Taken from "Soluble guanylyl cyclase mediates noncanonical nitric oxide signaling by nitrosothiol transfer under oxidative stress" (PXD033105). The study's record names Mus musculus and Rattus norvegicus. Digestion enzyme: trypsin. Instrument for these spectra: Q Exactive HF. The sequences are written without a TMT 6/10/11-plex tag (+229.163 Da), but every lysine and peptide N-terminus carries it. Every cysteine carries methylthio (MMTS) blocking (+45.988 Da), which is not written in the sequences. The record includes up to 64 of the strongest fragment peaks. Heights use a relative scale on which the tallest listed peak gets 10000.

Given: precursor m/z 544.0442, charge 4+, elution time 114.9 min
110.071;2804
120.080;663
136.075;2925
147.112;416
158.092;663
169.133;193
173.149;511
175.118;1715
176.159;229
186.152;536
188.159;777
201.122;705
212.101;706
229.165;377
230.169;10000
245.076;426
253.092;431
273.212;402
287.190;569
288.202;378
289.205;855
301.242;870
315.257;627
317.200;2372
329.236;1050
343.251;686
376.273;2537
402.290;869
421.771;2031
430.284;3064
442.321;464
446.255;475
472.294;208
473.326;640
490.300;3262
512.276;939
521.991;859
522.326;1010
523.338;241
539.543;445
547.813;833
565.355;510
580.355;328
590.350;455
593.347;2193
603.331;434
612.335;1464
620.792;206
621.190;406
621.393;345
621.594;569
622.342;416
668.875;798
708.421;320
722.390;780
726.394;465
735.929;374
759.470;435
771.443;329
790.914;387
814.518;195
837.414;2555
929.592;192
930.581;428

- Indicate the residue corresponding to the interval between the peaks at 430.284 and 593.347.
  Difference 163.063, in line with tyrosine (Y) (residue mass 163.063).

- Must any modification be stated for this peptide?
  No, none.

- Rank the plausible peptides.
  1. SLYEDLEDHPNVRK (confidence 99%)

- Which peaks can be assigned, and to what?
  376.273 = y(1); 421.771 = y(5)++; 490.300 = y(6)++; 547.813 = y(7)++; 612.335 = y(8)++; 668.875 = y(9)++; 446.255 = y(9)+++; 726.394 = y(10)++; 790.914 = y(11)++; 317.200 = b(1); 430.284 = b(2); 593.347 = b(3); 722.390 = b(4); 837.414 = b(5); 603.331 = y(8)-H2O++; 289.205 = a(1); 402.290 = a(2); 565.355 = a(3); 539.543 = precursor-H2O++++; 212.101 = internal-PN; 245.076 = internal-ED; 253.092 = internal-DH; 110.071 = Imm-H; 136.075 = Imm-Y; 230.169 = cleaved tag

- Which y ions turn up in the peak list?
  y1, y5, y6, y7, y8, y9, y10 and y11.

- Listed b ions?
  b1, b2, b3, b4 and b5.

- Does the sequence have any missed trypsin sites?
  The number of missed sites is 1: after R13.

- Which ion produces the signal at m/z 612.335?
  m/z 612.335 is due to y(8)++, that is, the last 8 residues (EDHPNVRK), charge 2+.